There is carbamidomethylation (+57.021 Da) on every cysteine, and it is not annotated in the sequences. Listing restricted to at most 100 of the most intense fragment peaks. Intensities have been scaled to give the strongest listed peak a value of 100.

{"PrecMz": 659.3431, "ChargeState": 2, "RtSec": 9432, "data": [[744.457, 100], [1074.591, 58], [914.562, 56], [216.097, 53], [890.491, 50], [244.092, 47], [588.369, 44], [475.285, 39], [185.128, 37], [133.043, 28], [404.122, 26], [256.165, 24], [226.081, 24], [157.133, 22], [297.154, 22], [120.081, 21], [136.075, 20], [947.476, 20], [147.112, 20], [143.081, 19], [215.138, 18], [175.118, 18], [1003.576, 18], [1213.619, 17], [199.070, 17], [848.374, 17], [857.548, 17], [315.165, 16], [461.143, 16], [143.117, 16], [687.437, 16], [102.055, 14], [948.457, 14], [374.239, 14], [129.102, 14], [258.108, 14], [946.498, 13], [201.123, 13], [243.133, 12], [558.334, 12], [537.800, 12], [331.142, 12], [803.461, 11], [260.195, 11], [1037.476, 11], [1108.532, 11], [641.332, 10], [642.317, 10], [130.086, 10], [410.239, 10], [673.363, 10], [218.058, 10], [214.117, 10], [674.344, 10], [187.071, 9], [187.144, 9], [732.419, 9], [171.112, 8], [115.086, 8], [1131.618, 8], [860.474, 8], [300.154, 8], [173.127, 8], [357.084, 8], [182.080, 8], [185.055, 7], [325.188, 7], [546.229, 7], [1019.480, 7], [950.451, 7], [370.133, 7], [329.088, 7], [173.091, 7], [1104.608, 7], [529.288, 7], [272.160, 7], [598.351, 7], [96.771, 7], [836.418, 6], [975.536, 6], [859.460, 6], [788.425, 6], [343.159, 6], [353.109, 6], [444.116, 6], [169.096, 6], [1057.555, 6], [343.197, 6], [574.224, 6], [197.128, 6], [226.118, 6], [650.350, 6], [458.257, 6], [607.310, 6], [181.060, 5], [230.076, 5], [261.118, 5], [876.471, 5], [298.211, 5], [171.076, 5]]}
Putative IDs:
#1 NECGLGVITNLK (99%)
Molecular formula: C55H96N16O19S
Calculated mass: 1316.6758 Da
Mass error: -3.2 ppm
Intensity explained: 49%
Bond coverage: 10 of 11
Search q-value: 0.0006
Precursor neutral mass: 1316.672 Da
Interpreted peaks: 102.06: imm(E); 129.10: y1-H2O; 130.09: y1-NH3; 133.04: imm(C(cam)); 143.12: internal-GL-CO; 147.11: y1; 171.11: internal-GL; 187.14: internal-IT-CO; 197.13: internal-IT-H2O; 215.14: internal-IT; 216.10: a2; 218.06: internal-CG; 226.08: b2-H2O; 244.09: b2; 260.20: y2; 331.14: internal-CGL; 374.24: y3; 404.12: b3; 444.12: b4-NH3; 458.26: y4-NH3; 461.14: b4; 475.29: y4; 529.29: y10-NH3++; 537.80: y10++; 546.23: a5; 574.22: b5; 588.37: y5; 687.44: y6; 744.46: y7; 857.55: y8; 914.56: y9; 1074.59: y10

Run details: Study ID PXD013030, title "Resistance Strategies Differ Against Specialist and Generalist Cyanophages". The study examines how naturally resistant marine Synechococcus cyanobacteria resist infection by specialist and generalist cyanophages, and whether resistance acts outside the cell (blocking entry) or inside it (arrest during infection). Proteomics was run on cyanobacterial cultures infected with cyanophages, plus an uninfected culture. Recorded for this sample: organism: Synechococcus; treatment: cyanophage infection. Enzyme used for proteolysis: trypsin. Instrument: Q Exactive; fragmentation: HCD.